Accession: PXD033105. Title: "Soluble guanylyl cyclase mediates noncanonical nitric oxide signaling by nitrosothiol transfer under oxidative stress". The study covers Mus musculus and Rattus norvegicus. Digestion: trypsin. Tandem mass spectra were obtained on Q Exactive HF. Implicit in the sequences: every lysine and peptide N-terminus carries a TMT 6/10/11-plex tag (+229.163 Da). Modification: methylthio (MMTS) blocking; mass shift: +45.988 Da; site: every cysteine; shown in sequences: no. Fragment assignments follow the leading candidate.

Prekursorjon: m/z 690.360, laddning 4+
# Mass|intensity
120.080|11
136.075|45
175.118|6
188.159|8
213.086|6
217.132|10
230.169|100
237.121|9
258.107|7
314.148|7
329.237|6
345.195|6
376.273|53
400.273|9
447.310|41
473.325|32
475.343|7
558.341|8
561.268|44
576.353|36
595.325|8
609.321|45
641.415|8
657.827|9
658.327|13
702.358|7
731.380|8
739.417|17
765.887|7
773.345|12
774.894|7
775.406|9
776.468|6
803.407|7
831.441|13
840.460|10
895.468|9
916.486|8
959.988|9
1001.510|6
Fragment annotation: 376.273 -> y1, 447.310 -> y2, 576.353 -> y3, 739.417 -> y4, 840.460 -> y5, 345.195 -> b1, 561.268 -> b3, 658.327 -> b4, 773.345 -> b5, 609.321 -> b7 2+, 731.380 -> b9 2+, 774.894 -> b10 2+, 831.441 -> b11 2+, 895.468 -> b12 2+, 959.988 -> b13 2+, 558.341 -> y3-H2O, 765.887 -> b10-H2O 2+, 1001.510 -> b14-H2O 2+, 213.086 -> int DP, 258.107 -> int QE, 120.080 -> F immonium, 136.075 -> Y immonium, 230.169 -> intact tag
Peptide call: DTDPDSKPFSLQETYEAK (prob. 99%)
Modified residues: only the fixed ones
Bonds covered: 14 of 17
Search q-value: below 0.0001